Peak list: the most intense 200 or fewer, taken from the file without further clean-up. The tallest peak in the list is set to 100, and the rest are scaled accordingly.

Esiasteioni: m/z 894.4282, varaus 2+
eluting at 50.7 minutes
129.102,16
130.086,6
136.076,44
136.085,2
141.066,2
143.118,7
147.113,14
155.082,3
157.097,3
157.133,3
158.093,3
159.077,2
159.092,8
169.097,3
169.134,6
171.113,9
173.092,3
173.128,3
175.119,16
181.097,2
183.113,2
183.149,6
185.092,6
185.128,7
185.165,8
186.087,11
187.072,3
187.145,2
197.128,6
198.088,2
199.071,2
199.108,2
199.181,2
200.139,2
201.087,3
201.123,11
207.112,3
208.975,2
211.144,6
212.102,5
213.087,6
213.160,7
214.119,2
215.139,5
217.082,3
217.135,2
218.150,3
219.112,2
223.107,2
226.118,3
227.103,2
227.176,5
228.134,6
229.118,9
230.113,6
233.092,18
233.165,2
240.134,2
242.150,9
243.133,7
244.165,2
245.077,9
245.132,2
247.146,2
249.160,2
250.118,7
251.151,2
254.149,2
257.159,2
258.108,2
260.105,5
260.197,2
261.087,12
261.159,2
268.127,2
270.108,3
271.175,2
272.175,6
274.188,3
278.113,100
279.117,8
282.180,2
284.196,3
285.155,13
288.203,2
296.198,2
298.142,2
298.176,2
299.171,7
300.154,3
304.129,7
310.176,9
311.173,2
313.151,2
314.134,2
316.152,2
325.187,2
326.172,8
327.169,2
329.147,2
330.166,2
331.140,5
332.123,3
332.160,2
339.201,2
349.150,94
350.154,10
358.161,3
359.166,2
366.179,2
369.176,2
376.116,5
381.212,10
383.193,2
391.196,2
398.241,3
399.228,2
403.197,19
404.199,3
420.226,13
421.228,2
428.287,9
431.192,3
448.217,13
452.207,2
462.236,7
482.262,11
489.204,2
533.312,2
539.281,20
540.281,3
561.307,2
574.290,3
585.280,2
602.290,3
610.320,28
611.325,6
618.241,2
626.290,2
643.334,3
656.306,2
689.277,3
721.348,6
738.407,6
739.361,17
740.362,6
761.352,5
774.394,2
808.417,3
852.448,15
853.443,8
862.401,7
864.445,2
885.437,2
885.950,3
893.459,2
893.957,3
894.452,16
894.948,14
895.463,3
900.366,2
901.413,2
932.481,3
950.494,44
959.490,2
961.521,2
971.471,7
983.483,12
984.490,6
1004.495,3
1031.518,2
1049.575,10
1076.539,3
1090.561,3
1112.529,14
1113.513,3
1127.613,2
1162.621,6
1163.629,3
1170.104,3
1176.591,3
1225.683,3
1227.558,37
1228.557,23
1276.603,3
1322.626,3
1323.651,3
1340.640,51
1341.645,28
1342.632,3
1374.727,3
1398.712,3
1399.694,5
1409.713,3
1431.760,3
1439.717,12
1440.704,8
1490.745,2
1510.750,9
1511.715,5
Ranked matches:
1) YNAVIDEMLEAGTAYK (prob. 99%)
Modified residues: none
Elemental formula: C79H122N18O27S
Monoisotopic mass: 1786.8448 Da
Share of listed intensity explained: 61%
Cleavages seen: 14 of 15
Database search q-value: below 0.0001
Peak labels: {"129.102": "y1-H2O", "130.086": "y1-NH3", "136.076": "Imm-Y", "141.066": "GT-H2O internal", "143.118": "AV-CO internal", "147.113": "y1", "155.082": "TA-H2O internal", "158.093": "NA-CO internal", "159.077": "GT internal", "171.113": "AV internal", "173.092": "TA internal", "185.165": "VI-CO internal", "186.087": "NA internal", "201.087": "EA internal", "201.123": "ID-CO internal", "212.102": "AGT-H2O internal", "213.160": "VI internal", "215.139": "LE-CO internal", "217.082": "DE-CO internal", "217.135": "ML-CO internal", "229.118": "ID internal", "230.113": "AGT internal", "243.133": "LE internal", "245.077": "DE internal", "245.132": "ML internal", "250.118": "a2", "258.108": "EAG internal", "260.105": "b2-H2O", "261.087": "b2-NH3", "278.113": "b2", "279.117": "b2 M+1", "284.196": "AVI internal", "285.155": "NAV internal", "310.176": "y2", "331.140": "b3-H2O", "332.123": "b3-NH3", "349.150": "b3", "350.154": "b3 M+1", "358.161": "IDE internal", "359.166": "IDE internal M+1", "376.116": "DEM internal", "381.212": "y3", "398.241": "NAVI internal", "420.226": "a4", "421.228": "a4 M+1", "431.192": "b4-NH3", "448.217": "b4", "482.262": "y4", "489.204": "IDEM internal", "539.281": "y5", "540.281": "y5 M+1", "561.307": "b5", "610.320": "y6", "611.325": "y6 M+1", "721.348": "y7-H2O", "739.361": "y7", "740.362": "y7 M+1", "852.448": "y8", "983.483": "y9", "984.490": "y9 M+1", "1112.529": "y10", "1227.558": "y11", "1228.557": "y11 M+1", "1322.626": "y12-H2O", "1340.640": "y12", "1341.645": "y12 M+1", "1439.717": "y13", "1510.750": "y14"}

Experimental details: Source species: Salmonella enterica subsp. enterica serovar Cerro. The sample: strain: Cerro 87; material: cell lysate pull-down; medium: LB; treatment: PT-modified DNA probe B12 pull-down. The digesting enzyme was trypsin. Which instrument? Q Exactive.